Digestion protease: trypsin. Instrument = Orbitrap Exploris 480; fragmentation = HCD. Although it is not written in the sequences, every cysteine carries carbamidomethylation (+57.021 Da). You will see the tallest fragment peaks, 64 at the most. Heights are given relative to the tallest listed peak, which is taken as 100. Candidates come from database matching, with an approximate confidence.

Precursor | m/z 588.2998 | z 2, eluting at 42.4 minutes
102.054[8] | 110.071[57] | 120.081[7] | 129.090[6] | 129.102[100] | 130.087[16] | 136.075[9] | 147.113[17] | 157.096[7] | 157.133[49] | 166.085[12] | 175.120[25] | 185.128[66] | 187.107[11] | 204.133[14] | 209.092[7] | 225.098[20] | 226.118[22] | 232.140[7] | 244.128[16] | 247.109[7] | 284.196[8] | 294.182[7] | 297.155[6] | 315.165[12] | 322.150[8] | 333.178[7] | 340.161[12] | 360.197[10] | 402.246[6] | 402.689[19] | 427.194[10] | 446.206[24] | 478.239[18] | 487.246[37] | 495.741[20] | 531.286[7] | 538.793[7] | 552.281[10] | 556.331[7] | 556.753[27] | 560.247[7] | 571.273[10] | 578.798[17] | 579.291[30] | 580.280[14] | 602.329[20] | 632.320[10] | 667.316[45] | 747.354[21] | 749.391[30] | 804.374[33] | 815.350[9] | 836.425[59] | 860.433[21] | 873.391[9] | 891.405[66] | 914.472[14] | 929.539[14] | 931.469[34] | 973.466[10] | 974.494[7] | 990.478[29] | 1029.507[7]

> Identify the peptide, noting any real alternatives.
* TTHSFAEAVGR | 90%

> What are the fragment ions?
175.120: y(1)
232.140: y(2)
402.246: y(4)
531.286: y(5)
602.329: y(6)
749.391: y(7)
836.425: y(8)
487.246: y(9)++
340.161: b(3)
427.194: b(4)
478.239: y(9)-H2O++
322.150: b(3)-H2O
579.291: parent-H2O++
102.054: immonium E
110.071: immonium H
120.081: immonium F

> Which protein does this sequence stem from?
Multifunctional fusion protein (secF, Q1MHL6, Rhizobium johnstonii), residues 448 to 458 (not unique: other genes encoding it, 2).